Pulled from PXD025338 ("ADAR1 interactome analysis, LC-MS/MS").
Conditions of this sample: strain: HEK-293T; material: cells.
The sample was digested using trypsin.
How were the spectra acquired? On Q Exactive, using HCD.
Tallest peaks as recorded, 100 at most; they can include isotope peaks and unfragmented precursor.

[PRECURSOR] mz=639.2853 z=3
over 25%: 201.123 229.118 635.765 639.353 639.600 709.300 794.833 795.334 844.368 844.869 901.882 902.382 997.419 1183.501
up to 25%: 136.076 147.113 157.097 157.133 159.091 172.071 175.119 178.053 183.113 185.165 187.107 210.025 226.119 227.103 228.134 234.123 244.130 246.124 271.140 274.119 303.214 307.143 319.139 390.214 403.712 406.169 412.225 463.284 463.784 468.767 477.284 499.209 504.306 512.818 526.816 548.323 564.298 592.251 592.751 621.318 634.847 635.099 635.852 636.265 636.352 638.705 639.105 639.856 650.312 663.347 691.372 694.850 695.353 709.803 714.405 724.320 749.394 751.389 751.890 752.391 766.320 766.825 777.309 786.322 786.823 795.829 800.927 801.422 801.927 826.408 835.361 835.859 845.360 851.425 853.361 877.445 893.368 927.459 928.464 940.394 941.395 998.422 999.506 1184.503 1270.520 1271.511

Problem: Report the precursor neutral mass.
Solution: 1914.834 Da, which is the difference m/z − 1.00728 multiplied by 3.

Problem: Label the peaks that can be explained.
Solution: y1 (147.113); internal VG (157.097); imm(W) (159.091); internal GN (172.071); a2 (201.123); b2 (229.118); internal SW-CO (246.124); internal VGN (271.140); internal SW (274.119); y2 (303.214); internal GNF (319.139); internal GNFS (406.169); y8++ (499.209); y4 (564.298); y9++ (592.251); y9++ M+1 (592.751); y10++ (635.765); y10++ M+1 (636.265); y11++ (709.300); y11++ M+1 (709.803); y5 (724.320); y12++ (766.320); y12++ M+1 (766.825); y13-NH3++ (786.322); y13-NH3++ M+1 (786.823); y13++ (794.833); y13++ M+1 (795.334); y13++ M+2 (795.829); y6-H2O (835.361); y14-NH3++ (835.859); y14++ (844.368); y14++ M+1 (844.869); y6 (853.361); y15-NH3++ (893.368); y15++ (901.882); y15++ M+1 (902.382); y7 (940.394); y7 M+1 (941.395); y8 (997.419); y8 M+1 (998.422); y9 (1183.501); y9 M+1 (1184.503); y10 (1270.520)

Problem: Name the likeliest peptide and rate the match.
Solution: LDVGNFSWGSEC(cam)C(cam)TRK
Certainty: 0.99

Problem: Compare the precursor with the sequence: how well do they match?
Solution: The m/z calculates to 639.2857, so the error is -0.6 ppm.

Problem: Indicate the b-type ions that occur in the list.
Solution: b2.

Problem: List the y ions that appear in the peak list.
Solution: y1, y2, y4, y5, y6, y7, y8, y9, y10, y11, y12, y13, y14 and y15.